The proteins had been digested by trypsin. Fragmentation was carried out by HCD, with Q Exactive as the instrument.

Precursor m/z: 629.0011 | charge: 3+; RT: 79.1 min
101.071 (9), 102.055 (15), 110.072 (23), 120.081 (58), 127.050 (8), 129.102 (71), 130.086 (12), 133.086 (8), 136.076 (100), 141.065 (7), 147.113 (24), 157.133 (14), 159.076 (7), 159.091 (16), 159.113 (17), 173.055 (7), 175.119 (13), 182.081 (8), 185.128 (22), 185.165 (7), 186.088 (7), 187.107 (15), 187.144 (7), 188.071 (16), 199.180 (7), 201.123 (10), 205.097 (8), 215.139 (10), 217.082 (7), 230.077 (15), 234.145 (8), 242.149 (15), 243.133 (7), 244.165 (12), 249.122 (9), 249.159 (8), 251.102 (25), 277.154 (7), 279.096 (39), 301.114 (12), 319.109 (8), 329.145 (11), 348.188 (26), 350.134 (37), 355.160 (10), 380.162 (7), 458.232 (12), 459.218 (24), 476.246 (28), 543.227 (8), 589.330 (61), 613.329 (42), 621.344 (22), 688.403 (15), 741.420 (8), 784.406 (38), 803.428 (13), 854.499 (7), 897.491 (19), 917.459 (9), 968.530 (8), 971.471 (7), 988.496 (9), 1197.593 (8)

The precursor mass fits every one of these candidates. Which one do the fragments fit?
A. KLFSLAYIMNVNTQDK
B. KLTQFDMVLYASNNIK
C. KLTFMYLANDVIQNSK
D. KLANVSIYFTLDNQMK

Option C: KLTFMYLANDVIQNSK. How many b and y ions match? 1 for A, 1 for B, 14 for C and 1 for D.

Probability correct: 0.99
Assignments:
- Imm-Q, 101.071
- Imm-F, 120.081
- y1-H2O, 129.102
- y1-NH3, 130.086
- Imm-Y, 136.076
- y1, 147.113
- int(LA-CO), 157.133
- int(LA), 185.128
- int(AN), 186.088
- int(LT-CO), 187.144
- int(LT), 215.139
- int(ND), 230.077
- y2, 234.145
- int(IQ), 242.149
- int(TF), 249.122
- int(YL-CO), 249.159
- int(YL), 277.154
- int(AND), 301.114
- int(NDV), 329.145
- y3, 348.188
- int(TFM), 380.162
- y4-H2O, 458.232
- y4-NH3, 459.218
- y4, 476.246
- int(TFMY), 543.227
- y5, 589.330
- b5, 621.344
- y6, 688.403
- b6, 784.406
- y7, 803.428
- b7, 897.491
- y8, 917.459
- b8, 968.530
- y9-NH3, 971.471
- y9, 988.496
- b10, 1197.593